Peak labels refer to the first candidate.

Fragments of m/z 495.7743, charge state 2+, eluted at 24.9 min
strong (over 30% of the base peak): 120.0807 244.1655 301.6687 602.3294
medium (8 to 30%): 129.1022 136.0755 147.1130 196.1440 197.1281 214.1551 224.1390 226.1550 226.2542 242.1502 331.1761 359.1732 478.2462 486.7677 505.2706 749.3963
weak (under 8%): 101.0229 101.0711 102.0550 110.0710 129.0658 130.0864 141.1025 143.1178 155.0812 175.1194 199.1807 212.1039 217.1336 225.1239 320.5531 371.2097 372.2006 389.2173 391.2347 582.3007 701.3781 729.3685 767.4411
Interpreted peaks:
147.1130 → y1 +K
244.1655 → y2 +P
391.2347 → y3 +F
505.2706 → y5 +GG
602.3294 → y6 +P
301.6687 → y6²⁺
749.3963 → y7 +F
242.1502 → b2 +QL
389.2173 → b3 +F
129.1022 → y1-H2O
130.0864 → y1-NH3
226.1550 → y2-H2O
224.1390 → b2-H2O
225.1239 → b2-NH3
371.2097 → b3-H2O
582.3007 → b6-H2O
729.3685 → b7-H2O
101.0711 → a1
214.1551 → a2
486.7677 → prec-H2O²⁺
155.0812 → PG internal
212.1039 → PGG internal
359.1732 → FPGG internal
120.0807 → imm. F
Match: QLFPGGFPK
ID confidence: almost certain, 99%
Not ruled out: none
PTMs: none; Calculated mass: 989.5335 Da; From protein: Collagen alpha-2(XI) chain (COL11A2, P13942); Observed mass: 989.534 Da; Residues the ladder does not order: Q1-L2

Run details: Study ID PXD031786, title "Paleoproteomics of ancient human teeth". The biological source of the sample is Homo sapiens. Conditions of this sample: material: ancient tooth. Proteins were cut into peptides with trypsin. Which instrument? Orbitrap Exploris 480.